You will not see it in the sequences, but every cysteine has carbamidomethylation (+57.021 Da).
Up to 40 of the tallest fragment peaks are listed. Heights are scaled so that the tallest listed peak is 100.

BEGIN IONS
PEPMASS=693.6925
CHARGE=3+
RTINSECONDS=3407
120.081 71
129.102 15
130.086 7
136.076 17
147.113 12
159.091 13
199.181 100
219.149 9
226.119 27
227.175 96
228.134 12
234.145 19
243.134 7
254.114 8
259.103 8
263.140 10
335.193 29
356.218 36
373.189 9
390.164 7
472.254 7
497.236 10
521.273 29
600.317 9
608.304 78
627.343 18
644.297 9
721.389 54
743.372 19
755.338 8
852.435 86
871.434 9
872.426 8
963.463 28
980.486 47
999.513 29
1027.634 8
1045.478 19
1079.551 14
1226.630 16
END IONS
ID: LLEPSSPQFVQMLSWTSK picked at isotope +1
Certainty: 0.90
Modifications: none
Molecular formula: C95H148N22O28S
Share of listed intensity explained: 75%
Protein's organism: Homo sapiens
Peak identities:
y(1): 147.113
y(2): 234.145
y(3): 335.193
y(4): 521.273
y(5): 608.304
y(6): 721.389
y(8): 980.486
y(9): 1079.551
b(2): 227.175
b(3): 356.218
b(9): 999.513
b(11): 1226.630
y(1)-H2O: 129.102
y(1)-NH3: 130.086
y(8)-NH3: 963.463
a(2): 199.181
internal PQ: 226.119
internal VQ: 228.134
internal LE: 243.134
internal PQF: 373.189
internal PQFV: 472.254
internal PSSPQ: 497.236
internal PQFVQ: 600.317
Imm-F: 120.081

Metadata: Sample species: Homo sapiens. Cleavage enzyme: trypsin. The technique used to fragment the peptides was HCD.